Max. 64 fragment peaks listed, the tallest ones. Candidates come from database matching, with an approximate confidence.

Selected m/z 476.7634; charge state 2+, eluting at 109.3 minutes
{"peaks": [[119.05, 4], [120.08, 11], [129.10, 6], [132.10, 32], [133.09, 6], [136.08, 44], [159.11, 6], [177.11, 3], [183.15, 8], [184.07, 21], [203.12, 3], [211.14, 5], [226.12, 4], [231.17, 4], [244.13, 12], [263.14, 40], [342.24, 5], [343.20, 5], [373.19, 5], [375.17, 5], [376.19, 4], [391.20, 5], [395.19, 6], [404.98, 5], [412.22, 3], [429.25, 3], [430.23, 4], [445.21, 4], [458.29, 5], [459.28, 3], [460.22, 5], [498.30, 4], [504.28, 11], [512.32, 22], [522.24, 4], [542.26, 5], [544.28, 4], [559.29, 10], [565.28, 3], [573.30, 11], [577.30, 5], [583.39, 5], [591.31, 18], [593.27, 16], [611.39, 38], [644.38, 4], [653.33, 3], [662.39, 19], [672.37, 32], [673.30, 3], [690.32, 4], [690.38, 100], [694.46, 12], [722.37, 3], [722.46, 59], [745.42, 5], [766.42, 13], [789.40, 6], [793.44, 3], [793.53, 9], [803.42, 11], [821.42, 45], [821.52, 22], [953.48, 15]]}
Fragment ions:
- y(1) +L, 132.10
- y(2) +M, 263.14
- b(2) +KD, 244.13
- b(3) +F, 391.20
- b(4) +L, 504.28
- b(5) +S, 591.31
- b(6) +V, 690.38
- b(7) +M, 821.42
- b(2)-H2O, 226.12
- b(3)-H2O, 373.19
- b(5)-H2O, 573.30
- b(6)-H2O, 672.37
- b(7)-H2O, 803.42
- a(6), 662.39
- internal DFL, 376.19
- imm F, 120.08
Interpretation: KDFLSVML
Estimated confidence: 99%
Other candidates: n/a
Modifications: none
Formula: C44H73N9O12S
Theoretical neutral mass: 951.5099 Da
From protein: Glutathione S-transferase kappa 1 (GSTK1, Q9Y2Q3)
Protein positions: 85-92
Species: Homo sapiens
Measured neutral mass: 951.512 Da
Residues the ladder does not order: K1-D2

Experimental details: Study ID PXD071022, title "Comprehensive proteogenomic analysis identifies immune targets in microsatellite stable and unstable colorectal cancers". Sampled organism(s): Homo sapiens. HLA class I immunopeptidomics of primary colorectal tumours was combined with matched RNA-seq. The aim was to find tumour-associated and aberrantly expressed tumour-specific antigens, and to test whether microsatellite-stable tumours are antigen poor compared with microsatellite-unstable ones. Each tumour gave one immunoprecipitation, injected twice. Recorded for this sample: material: primary tumor tissue (large intestine); clinical group: colorectal adenocarcinoma; extract: HLA class I peptides (W6/32 immunoprecipitation). Note that the peptides were measured with no protease digestion. The mass spectrometer used for acquisition was Orbitrap Ascend.